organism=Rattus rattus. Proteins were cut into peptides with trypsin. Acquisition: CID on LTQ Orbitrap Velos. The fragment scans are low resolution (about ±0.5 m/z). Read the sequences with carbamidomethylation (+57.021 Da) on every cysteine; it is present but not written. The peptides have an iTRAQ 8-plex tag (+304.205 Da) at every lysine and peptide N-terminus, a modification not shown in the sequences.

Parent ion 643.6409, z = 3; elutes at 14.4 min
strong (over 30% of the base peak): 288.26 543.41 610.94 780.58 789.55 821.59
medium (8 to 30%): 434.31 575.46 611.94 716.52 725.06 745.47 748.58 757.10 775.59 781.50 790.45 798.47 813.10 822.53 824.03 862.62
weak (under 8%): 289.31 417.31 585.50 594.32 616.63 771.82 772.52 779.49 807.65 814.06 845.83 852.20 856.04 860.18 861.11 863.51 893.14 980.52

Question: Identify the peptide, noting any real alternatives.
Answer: ECADM(ox)TRAQEELR
Assignment confidence: almost certain
Also possible: nothing close

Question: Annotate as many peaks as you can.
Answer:
288.26	y2
417.31	y3
434.31	b1
575.46	y9^2
594.32	b2
745.47	y6
748.58	y12^2
757.10	b10^2
780.58	b4
781.50	b4 iso1
821.59	b11^2

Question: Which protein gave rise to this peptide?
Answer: Transcription elongation factor A like 5 (Tceal5, M0RDJ7, Rattus norvegicus), residues 176 to 188; it is shared, with other genes numbering 1.

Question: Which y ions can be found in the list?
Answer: y2, y3, y6, y9 and y12.

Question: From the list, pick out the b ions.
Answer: b1, b2, b4, b10 and b11.